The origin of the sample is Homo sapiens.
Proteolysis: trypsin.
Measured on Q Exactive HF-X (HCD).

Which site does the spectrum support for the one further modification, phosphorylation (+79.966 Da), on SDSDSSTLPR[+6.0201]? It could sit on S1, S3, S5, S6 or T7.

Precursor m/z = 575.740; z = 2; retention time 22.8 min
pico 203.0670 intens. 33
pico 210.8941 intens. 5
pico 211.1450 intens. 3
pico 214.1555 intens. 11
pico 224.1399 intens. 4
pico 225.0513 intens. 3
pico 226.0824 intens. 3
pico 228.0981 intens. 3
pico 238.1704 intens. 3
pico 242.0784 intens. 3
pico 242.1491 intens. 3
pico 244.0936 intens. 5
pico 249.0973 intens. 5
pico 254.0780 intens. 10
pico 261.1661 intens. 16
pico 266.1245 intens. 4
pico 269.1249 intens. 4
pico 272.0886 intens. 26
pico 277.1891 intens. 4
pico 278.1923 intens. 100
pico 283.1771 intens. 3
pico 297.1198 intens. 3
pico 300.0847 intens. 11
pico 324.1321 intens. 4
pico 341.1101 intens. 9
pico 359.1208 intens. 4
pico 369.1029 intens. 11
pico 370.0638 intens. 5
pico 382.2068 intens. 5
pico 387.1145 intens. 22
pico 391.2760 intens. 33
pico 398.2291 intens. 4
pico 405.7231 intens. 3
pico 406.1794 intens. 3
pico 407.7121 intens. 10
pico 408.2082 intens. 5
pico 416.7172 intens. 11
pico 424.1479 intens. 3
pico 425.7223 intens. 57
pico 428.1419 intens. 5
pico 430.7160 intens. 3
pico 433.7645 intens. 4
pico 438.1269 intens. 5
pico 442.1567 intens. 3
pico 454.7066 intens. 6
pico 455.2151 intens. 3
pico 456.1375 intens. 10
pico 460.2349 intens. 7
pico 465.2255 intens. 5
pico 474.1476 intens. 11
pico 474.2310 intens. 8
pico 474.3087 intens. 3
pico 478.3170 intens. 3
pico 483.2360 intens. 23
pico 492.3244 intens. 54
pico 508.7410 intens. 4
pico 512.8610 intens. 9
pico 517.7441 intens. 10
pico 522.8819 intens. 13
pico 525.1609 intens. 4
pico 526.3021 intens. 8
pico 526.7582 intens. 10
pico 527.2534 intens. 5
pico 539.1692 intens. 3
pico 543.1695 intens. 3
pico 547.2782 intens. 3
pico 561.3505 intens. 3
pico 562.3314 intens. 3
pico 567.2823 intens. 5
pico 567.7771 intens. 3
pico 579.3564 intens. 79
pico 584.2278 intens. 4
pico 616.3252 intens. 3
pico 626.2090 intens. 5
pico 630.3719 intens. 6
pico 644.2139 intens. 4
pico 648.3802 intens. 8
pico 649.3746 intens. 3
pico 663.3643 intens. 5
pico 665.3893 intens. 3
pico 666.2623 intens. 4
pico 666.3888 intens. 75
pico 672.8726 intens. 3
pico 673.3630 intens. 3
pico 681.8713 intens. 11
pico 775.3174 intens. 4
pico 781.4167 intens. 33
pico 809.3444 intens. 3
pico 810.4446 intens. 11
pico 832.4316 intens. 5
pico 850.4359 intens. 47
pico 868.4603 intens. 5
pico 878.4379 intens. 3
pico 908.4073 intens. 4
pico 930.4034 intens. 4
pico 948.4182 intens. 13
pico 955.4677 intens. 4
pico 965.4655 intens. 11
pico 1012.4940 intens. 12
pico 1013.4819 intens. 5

It sits on S3: SDS[+79.9663]DSSTLPR[+6.0201]. Putting the modification on S3 matches b2 at 203.0670 and y8 at 948.4182; putting it on S1 does not. With the modification on S3 there is a fit to b3 at 370.0638, y6 at 666.3888 and y7 at 781.4167; with it on S5 there is not. Ion evidence (y5 at 579.3564, y6 at 666.3888 and y7 at 781.4167) fits S3, not S6.

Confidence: 99%
Peak labels:
278.1923,y2
579.3564,y5
666.3888,y6
425.7223,y8-H3PO4++
492.3244,y4
850.4359,y8-H3PO4
391.2760,y3
203.0670,b2
781.4167,y7
272.0886,b3-H3PO4
483.2360,y9-H3PO4++
387.1145,b4-H3PO4
261.1661,y2-NH3
948.4182,y8
965.4655,y9-H3PO4
474.1476,b5-H3PO4
648.3802,y6-H2O
370.0638,b3
382.2068,y7-H2O++
775.3174,b8-H3PO4
930.4034,y8-H2O
562.3314,y5-NH3
211.1450,LP internal
474.3087,y4-H2O
561.3505,y5-H2O